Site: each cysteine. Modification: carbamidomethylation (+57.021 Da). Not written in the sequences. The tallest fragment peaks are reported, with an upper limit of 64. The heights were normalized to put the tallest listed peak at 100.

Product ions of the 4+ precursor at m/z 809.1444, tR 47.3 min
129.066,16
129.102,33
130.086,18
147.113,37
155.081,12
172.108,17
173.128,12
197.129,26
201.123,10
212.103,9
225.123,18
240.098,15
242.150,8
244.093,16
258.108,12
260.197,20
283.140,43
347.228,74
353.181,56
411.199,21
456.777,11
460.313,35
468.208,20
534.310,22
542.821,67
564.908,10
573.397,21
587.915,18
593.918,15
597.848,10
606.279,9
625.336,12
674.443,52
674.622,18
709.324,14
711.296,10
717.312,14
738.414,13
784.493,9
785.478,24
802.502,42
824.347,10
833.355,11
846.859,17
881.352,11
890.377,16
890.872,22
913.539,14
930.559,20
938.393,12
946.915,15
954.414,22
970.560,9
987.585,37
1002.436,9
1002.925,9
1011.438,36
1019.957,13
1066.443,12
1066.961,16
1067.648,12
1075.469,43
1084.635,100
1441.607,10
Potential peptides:
* (-17.03)-QLQDQDKDKEDDGGHSLEQPGQQTLISLK - secure, 99%
Chemical formula: C135H217N39O53
Cleavages seen: 21 of 28
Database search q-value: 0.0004
Protein's organism: Mus musculus
Order not shown by the fragments: Q1-L2, Q5-D6, K7-D8, K9-E10, G13-H15
Assignments:
y_1-18: 129.102
y_1-17: 130.086
y_1: 147.113
internal PG: 155.081
internal SL-28: 173.128
a_2: 197.129
internal SL: 201.123
b_2: 225.123
internal EQ-18: 240.098
internal LQ: 242.150
internal QD: 244.093
internal EQ: 258.108
y_2: 260.197
internal QPG: 283.140
y_3: 347.228
b_3: 353.181
internal QPGQ: 411.199
y_8-18^2: 456.777
y_4: 460.313
b_4: 468.208
y_10-17^2: 534.310
y_10^2: 542.821
b_15^3: 564.908
y_5: 573.397
b_16^3: 593.918
y_11-18^2: 597.848
b_10^2: 606.279
y_6: 674.443
b_18^3: 674.622
b_6: 711.296
b_19^3: 717.312
y_7-18: 784.493
y_7-17: 785.478
y_7: 802.502
b_15^2: 846.859
b_16^2: 890.377
b_16^2 iso1: 890.872
y_8-17: 913.539
y_8: 930.559
b_17^2: 946.915
b_8: 954.414
y_9-17: 970.560
y_9: 987.585
b_18-18^2: 1002.436
b_18-17^2: 1002.925
b_18^2: 1011.438
b_19-17^2: 1066.961
b_19^2: 1075.469
y_10: 1084.635
b_12: 1441.607

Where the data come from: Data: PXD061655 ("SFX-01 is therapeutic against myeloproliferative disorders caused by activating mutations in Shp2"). The material is from Mus musculus. Sample details: material: CD11b+ myeloid bone marrow cells; genotype: Ptpn11 D61G heterozygous; time: 2 h; medium: serum-free medium; extract: TiO2-enriched phosphopeptides. Digestion protease: trypsin. The measurements were made on Q Exactive.